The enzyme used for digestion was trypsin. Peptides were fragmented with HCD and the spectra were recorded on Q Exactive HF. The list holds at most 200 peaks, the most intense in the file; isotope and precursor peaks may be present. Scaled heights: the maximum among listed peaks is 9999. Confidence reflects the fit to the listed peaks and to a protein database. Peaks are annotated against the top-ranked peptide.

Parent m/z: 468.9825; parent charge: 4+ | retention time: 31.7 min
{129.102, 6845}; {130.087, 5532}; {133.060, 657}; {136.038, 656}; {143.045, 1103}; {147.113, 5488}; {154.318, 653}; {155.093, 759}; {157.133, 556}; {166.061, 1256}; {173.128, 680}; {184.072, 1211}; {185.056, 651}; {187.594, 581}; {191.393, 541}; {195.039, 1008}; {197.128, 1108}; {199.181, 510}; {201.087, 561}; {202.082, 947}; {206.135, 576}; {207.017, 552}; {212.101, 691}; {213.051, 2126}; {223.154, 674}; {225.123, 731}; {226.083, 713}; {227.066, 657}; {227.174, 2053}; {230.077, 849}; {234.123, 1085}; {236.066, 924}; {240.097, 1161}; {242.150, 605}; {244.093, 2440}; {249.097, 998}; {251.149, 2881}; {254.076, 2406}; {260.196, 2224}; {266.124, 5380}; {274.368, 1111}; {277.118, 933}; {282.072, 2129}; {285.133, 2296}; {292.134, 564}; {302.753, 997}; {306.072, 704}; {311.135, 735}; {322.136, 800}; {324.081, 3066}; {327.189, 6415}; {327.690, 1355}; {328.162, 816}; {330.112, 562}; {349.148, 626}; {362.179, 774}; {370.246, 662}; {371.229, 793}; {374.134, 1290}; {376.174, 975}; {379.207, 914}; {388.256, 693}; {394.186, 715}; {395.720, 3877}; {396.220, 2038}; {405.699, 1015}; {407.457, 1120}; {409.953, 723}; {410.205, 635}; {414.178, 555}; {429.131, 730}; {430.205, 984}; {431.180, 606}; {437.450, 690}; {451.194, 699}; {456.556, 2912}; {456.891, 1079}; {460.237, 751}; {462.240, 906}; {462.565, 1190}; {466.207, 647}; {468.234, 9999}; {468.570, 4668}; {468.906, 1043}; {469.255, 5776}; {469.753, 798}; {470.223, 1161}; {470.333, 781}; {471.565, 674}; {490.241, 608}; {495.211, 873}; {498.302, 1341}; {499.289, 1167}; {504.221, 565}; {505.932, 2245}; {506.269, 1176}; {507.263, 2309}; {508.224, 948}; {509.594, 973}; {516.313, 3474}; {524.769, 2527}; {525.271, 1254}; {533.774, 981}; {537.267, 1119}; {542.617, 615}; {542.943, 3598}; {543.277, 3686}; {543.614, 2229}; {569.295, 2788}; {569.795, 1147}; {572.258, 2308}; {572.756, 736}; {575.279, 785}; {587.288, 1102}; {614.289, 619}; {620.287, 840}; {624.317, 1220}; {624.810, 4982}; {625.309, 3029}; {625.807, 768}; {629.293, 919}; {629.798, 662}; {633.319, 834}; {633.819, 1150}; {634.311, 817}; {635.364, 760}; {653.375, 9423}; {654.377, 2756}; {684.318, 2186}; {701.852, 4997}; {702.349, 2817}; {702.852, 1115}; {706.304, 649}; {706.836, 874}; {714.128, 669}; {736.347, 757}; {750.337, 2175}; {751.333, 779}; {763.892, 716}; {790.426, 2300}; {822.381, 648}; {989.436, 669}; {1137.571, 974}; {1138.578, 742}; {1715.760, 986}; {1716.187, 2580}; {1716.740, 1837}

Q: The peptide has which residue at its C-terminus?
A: Lysine, K.

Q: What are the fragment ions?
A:
129.102 y1-H2O+
130.087 y1-NH3+
147.113 y1+
202.082 a2+
213.051 b2-NH3+
230.077 b2+
260.196 y2+
327.189 y5++
327.690 y5++ iso1
370.246 y3-H2O+
371.229 y3-NH3+
379.207 QIH internal
388.256 y3+
395.720 y6++
396.220 y6++ iso1
414.178 EFH internal
466.207 HQAE internal
498.302 y4-H2O+
499.289 y4-NH3+
505.932 y12+++
506.269 y12+++ iso1
507.263 QIHQ internal
516.313 y4+
524.769 y8-H2O++
525.271 y8-H2O++ iso1
533.774 y8++
569.295 y9++
569.795 y9++ iso1
624.317 y10-H2O++
624.810 y10-NH3++
625.309 y10-NH3++ iso1
625.807 y10-NH3++ iso2
633.319 y10++
633.819 y10++ iso1
653.375 y5+
654.377 y5+ iso1
701.852 y11++
702.349 y11++ iso1
702.852 y11++ iso2
790.426 y6+
1137.571 y9+
1138.578 y9+ iso1

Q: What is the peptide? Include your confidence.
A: NDQIHQAEFHHQQIK - near certain, 99%

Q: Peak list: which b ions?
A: b2.

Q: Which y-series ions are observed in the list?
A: y1, y2, y3, y4, y5, y6, y8, y9, y10, y11 and y12.